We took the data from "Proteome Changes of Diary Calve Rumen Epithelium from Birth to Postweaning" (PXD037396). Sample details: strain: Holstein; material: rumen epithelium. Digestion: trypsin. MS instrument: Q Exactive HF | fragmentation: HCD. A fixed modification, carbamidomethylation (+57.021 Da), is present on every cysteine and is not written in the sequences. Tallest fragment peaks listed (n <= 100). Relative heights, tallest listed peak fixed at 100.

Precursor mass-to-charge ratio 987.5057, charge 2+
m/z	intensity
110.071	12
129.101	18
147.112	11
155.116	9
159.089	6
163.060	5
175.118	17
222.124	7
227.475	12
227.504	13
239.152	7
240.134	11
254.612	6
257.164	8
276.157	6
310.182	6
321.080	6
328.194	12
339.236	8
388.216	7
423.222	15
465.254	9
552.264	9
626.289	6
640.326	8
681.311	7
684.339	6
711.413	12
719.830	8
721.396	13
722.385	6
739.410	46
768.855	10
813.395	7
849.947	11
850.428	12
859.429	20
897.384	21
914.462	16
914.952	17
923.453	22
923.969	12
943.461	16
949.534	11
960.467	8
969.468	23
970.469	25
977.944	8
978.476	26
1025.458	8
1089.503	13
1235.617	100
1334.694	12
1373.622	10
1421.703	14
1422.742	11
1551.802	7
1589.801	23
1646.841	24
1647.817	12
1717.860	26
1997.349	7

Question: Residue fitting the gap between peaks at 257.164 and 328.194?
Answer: Gap: 71.030 | Match: alanine (A) | Residue mass: 71.037

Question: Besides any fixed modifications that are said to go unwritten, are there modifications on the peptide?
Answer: None.

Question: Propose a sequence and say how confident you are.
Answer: KQAGPASVPLKSEEEFEK
Match probability: 99%

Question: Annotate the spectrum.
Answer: y1-H2O at 129.101; y1 at 147.112; b2-H2O at 239.152; b2-NH3 at 240.134; b2 at 257.164; y2 at 276.157; b3-H2O at 310.182; b3 at 328.194; internal PLK at 339.236; y3 at 423.222; b5-NH3 at 465.254; y4 at 552.264; y5 at 681.311; a8 at 711.413; b8-H2O at 721.396; b8-NH3 at 722.385; b8 at 739.410; b16^2+ at 849.947; y16-H2O^2+ at 850.428; y16^2+ at 859.429; y7 at 897.384; b17^2+ at 914.462; y17-NH3^2+ at 914.952; y17^2+ at 923.453; b10 at 949.534; y10 at 1235.617; y11 at 1334.694; y12 at 1421.703; b14 at 1422.742; b15 at 1551.802; y14 at 1589.801; y15 at 1646.841; y16 at 1717.860

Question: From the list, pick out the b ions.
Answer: b2, b3, b8, b10, b14, b15, b16 and b17.

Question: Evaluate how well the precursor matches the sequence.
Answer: Calculated m/z: 987.5126; error: -6.9 ppm.

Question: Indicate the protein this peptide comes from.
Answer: Protein disulfide-isomerase A3 (PDIA3, P38657), residues 130 to 147.

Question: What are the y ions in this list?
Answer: y1, y2, y3, y4, y5, y7, y10, y11, y12, y14, y15, y16 and y17.